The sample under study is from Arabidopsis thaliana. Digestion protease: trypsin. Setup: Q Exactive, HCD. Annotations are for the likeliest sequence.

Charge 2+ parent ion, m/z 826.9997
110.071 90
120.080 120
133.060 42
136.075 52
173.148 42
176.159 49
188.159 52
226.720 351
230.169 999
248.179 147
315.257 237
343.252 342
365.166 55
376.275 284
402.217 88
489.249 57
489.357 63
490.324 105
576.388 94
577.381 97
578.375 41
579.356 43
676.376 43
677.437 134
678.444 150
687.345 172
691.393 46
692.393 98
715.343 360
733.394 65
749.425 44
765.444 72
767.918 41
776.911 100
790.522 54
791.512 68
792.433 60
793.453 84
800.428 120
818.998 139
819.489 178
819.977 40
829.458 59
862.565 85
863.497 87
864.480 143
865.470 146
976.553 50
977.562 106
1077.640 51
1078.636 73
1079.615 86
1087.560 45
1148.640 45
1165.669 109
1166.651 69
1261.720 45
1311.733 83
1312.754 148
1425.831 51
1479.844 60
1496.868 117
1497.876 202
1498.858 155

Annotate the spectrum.
intact tag at 230.169, b1 at 343.252, y1 at 376.275, a1 at 315.257, y4 at 677.437, immonium F at 120.080, b2 at 490.324, y3 at 576.388, y2 at 489.357, b5 at 792.433, y5 at 790.522, b7 at 976.553, b4 at 691.393

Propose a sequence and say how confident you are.
[TMT6plex]-IFSNTAITSLK[TMT6plex]
Assignment confidence: 99%

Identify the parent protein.
Jacalin-related lectin 22 (JAL22, O80950), residues 243 to 253; it is shared, with other genes numbering 3.

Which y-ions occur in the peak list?
y1, y2, y3, y4 and y5.